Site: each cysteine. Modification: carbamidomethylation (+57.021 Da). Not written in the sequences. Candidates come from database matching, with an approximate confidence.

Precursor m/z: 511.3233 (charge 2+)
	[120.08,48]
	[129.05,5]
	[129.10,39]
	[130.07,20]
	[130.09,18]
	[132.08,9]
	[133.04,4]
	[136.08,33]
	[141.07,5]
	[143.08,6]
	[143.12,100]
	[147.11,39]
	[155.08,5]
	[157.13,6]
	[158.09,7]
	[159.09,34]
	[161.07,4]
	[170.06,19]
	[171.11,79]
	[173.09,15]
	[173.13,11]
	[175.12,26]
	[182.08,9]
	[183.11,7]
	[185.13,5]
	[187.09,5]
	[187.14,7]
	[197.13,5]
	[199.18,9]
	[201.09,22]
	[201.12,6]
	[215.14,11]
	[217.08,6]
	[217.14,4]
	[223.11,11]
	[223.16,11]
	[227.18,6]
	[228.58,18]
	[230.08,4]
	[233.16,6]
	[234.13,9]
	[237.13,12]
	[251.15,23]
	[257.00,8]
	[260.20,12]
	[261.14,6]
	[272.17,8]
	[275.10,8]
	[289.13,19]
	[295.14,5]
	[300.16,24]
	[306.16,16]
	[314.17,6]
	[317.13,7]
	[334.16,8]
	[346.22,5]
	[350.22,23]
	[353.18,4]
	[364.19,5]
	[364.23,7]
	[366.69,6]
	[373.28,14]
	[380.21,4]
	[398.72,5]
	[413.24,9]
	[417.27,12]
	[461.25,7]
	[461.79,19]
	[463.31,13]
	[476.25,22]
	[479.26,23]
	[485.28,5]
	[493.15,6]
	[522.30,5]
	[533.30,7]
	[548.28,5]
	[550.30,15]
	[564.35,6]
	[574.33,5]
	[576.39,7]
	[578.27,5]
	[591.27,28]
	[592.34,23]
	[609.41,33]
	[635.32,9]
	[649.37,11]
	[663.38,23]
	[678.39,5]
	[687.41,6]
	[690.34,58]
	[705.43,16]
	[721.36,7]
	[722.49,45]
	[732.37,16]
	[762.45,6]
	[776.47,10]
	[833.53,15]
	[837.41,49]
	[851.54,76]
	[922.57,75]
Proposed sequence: VAELVHILK (confident, 99%)
PTMs: none | Formula: C48H84N12O12 | Theoretical neutral mass: 1020.6332 Da | Error: -1.1 ppm | Share of listed intensity explained: 43% | From protein: Probable ATP-dependent RNA helicase DDX28 (DDX28, Q9NUL7) | Organism: Homo sapiens | Precursor neutral mass: 1020.632 Da
Interpreted peaks: 129.10 [y1-18]; 130.09 [y1-17]; 143.12 [a2]; 147.11 [y1]; 171.11 [b2]; 260.20 [y2]; 300.16 [b3]; 314.17 [internal AEL]; 350.22 [internal LVH]; 364.23 [internal HIL]; 373.28 [y3]; 413.24 [b4]; 417.27 [y7-18^2]; 461.79 [y8^2]; 463.31 [internal LVHI]; 479.26 [internal ELVH]; 609.41 [y5]; 649.37 [b6]; 722.49 [y6]; 762.45 [b7]; 833.53 [y7-18]; 851.54 [y7]; 922.57 [y8]

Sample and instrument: Species sampled: Homo sapiens. Conditions of this sample: material: stress granule immunoprecipitate; genotype: FUS wild type; treatment: anti-GFP pull-down (GFP-G3BP1); stress: sodium arsenite 0.5 mM. Digestion protease: trypsin. Instrument and fragmentation method: Orbitrap Exploris 480, HCD.